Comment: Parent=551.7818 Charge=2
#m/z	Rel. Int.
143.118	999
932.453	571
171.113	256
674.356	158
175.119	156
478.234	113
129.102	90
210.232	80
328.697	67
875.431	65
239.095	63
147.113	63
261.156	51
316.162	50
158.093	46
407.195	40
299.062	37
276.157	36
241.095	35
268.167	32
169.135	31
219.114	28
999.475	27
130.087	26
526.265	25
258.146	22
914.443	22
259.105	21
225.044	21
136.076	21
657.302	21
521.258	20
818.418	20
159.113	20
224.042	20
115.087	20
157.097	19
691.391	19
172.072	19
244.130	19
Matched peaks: 147.113 -> y1 +K; 276.157 -> y2 +E; 407.195 -> y3 +M; 478.234 -> y4 +A; 674.356 -> y6 +PV; 875.431 -> y9 +GGS; 932.453 -> y10 +G; 171.113 -> b2 +AV; 526.265 -> b7; 129.102 -> y1-H2O; 130.087 -> y1-NH3; 258.146 -> y2-H2O; 914.443 -> y10-H2O; 143.118 -> a2; 157.097 -> internal VG; 172.072 -> internal GGG; 259.105 -> internal GGGS; 268.167 -> internal PVA
Peptide: AVGGGSPVAMEK (confidence 99%)
Calculated monoisotopic mass: 1101.5488 Da | Error: +0.2 ppm | Bonds covered: 8 of 11 | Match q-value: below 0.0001 | Species: Bacillus subtilis | Residues whose order the peaks leave open: A1-V2, G4-S6

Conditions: Species of origin: Bacillus subtilis subsp. subtilis str. 168. Experimental condition: strain: 168. Protease: trypsin. Instrument of acquisition: Q Exactive.